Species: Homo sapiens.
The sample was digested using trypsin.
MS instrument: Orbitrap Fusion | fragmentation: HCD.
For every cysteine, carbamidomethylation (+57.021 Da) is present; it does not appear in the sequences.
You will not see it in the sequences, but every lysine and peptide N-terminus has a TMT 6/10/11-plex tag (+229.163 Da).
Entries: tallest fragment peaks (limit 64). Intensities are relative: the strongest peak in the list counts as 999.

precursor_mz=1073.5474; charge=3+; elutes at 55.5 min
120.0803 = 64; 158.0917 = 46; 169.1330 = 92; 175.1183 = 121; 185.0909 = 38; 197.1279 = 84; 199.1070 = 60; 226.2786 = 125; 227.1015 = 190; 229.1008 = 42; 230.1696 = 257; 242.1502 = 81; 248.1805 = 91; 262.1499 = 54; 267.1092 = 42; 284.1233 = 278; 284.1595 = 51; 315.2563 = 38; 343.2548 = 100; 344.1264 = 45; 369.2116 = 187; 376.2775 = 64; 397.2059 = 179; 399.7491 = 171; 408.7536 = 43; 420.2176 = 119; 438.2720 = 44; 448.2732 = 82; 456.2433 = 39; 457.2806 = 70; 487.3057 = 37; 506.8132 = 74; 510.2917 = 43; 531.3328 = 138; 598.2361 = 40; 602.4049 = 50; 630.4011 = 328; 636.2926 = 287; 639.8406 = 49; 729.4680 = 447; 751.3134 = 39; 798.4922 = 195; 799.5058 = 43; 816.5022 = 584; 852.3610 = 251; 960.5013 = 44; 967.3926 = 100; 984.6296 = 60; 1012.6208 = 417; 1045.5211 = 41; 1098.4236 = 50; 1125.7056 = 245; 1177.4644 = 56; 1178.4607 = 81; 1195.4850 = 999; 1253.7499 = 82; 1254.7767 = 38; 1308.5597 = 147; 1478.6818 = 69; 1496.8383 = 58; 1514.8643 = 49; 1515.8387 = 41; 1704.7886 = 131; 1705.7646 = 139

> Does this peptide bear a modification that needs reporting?
No.

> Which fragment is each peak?
158.0917 (y1-17), 169.1330 (int(PV-28)), 175.1183 (y1), 185.0909 (int(SP)), 197.1279 (int(PV)), 199.1070 (int(PE-28)), 227.1015 (int(PE)), 229.1008 (int(PM)), 230.1696 (cleaved tag), 242.1502 (int(IQ)), 262.1499 (y2), 284.1233 (int(PEG)), 284.1595 (int(VSP)), 315.2563 (a1), 343.2548 (b1), 344.1264 (int(PMD)), 397.2059 (int(PEGL)), 420.2176 (y4), 438.2720 (int(PVIQ)), 510.2917 (int(PEGLI)), 531.3328 (b3), 602.4049 (a4), 630.4011 (b4), 636.2926 (y6), 729.4680 (b5), 751.3134 (y7), 798.4922 (b6-18), 816.5022 (b6), 852.3610 (y8), 967.3926 (y9), 984.6296 (a8), 1012.6208 (b8), 1098.4236 (y10), 1125.7056 (b9), 1177.4644 (y11-18), 1178.4607 (y11-17), 1195.4850 (y11), 1253.7499 (b10), 1308.5597 (y12), 1478.6818 (y14), 1496.8383 (b13-18), 1514.8643 (b13), 1704.7886 (y16)

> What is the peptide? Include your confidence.
LSTVVSPVIQSSSPEGLIPMDTDSESASR
Probability correct: 0.99

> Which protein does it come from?
tRNA (32-2'-O)-methyltransferase regulator THADA (THADA, Q6YHU6), residues 959 to 987.